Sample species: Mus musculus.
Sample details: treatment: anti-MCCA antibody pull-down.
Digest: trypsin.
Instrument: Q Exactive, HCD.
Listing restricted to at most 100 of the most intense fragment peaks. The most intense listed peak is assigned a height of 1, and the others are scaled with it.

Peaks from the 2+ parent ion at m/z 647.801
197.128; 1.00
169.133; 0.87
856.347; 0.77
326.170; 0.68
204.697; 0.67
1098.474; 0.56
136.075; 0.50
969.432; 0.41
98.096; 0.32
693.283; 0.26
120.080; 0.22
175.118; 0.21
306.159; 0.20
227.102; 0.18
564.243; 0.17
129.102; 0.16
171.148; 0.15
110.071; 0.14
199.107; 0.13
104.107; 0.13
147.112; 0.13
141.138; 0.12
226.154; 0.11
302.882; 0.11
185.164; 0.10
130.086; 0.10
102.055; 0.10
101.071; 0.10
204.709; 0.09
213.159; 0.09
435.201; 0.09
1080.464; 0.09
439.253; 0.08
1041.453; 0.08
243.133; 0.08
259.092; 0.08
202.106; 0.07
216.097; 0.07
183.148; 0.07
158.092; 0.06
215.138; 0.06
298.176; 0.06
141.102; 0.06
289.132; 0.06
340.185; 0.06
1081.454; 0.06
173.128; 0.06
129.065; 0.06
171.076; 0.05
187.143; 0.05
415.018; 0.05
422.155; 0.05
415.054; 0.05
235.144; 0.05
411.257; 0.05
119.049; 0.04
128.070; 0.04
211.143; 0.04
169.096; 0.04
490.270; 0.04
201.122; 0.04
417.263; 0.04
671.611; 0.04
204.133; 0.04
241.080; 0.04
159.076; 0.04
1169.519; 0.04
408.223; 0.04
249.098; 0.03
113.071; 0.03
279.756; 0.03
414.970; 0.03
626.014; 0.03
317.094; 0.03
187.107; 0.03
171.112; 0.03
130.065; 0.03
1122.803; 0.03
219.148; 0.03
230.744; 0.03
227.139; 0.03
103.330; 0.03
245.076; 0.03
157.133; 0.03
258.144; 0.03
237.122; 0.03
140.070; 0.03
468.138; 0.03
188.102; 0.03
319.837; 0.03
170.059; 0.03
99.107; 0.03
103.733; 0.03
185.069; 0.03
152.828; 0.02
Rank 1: (+26.02)-VAELYEEEMR (80%)
Matched peaks: 197.128 b2, 169.133 a2, 856.347 y6, 326.170 b3, 1098.474 y8, 136.075 Y immonium, 969.432 y7, 98.096 a1, 693.283 y5, 175.118 y1, 306.159 y2, 564.243 y4, 102.055 E immonium, 435.201 y3, 1080.464 y8-18, 439.253 b4, 243.133 internal-EL, 259.092 internal-EE, 158.092 y1-17, 215.138 internal-EL-28, 298.176 a3, 289.132 y2-17, 1081.454 y8-17, 422.155 internal-YEE, 411.257 a4, 241.080 internal-EE-18, 1169.519 y9